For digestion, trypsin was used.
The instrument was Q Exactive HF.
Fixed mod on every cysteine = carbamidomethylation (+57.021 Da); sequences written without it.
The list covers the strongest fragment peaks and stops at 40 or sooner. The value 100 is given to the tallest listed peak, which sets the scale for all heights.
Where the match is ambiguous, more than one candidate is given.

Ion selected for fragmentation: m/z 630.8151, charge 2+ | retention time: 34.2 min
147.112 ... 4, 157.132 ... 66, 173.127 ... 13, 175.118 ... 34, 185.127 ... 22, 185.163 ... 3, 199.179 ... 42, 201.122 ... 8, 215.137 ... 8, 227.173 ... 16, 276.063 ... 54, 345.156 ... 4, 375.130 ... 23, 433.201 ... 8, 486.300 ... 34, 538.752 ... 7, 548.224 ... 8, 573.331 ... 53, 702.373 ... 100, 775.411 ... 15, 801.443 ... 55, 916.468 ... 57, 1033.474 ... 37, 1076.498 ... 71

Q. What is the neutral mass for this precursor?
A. A neutral mass of 1259.616 Da follows from (m/z − 1.00728) × 2.

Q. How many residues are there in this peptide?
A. Length: 11 residues.

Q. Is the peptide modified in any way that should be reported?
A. None.

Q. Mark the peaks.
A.
mz,ion
157.13,a(2)
175.12,y(1)
185.13,b(2)
215.14,internal LT
276.06,internal CD
345.16,b(3)
375.13,internal CDV
486.30,y(4)
538.75,y(9)^2
573.33,y(5)
702.37,y(6)
801.44,y(7)
916.47,y(8)
1076.50,y(9)

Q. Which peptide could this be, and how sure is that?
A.
1. AICDVESPLTR [99%]

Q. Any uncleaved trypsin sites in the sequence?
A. No, none.

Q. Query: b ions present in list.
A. b2 and b3.